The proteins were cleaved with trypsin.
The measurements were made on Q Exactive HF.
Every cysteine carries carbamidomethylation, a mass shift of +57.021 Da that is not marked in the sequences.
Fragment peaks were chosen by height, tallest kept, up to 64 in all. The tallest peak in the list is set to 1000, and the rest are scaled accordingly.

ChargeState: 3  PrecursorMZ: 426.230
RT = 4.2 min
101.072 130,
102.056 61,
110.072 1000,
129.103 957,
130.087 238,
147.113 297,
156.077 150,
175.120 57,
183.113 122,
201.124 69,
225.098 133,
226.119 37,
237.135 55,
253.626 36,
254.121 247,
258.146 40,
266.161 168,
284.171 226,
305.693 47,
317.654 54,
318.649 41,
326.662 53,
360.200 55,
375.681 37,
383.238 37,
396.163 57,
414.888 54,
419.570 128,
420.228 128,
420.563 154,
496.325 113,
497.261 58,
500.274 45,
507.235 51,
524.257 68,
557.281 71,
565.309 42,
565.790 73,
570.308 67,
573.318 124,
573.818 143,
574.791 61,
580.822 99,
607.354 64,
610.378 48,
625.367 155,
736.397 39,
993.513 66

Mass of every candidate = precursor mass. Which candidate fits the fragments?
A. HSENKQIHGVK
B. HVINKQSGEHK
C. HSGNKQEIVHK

C, i.e. HSGNKQEIVHK. Series b and y, matched ions: 4 for A, 7 for B and 13 for C.

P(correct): 99%
Fragment assignments:
* 101.072 = Imm-Q
* 102.056 = Imm-E
* 110.072 = Imm-H
* 129.103 = y1-H2O
* 130.087 = y1-NH3
* 147.113 = y1
* 225.098 = b2
* 237.135 = int(VH)
* 253.626 = b5-H2O(2+)
* 254.121 = a3
* 266.161 = y2-H2O
* 284.171 = y2
* 317.654 = b6-H2O(2+)
* 326.662 = b6(2+)
* 383.238 = y3
* 396.163 = b4
* 420.228 = parent-H2O(3+)
* 420.563 = parent-H2O(3+) 13C
* 496.325 = y4
* 497.261 = b9(2+)
* 507.235 = b5-NH3
* 524.257 = b5
* 557.281 = b10-NH3(2+)
* 565.790 = b10(2+)
* 570.308 = y10(2+)
* 607.354 = y5-H2O
* 625.367 = y5
* 736.397 = y6-NH3
* 993.513 = b9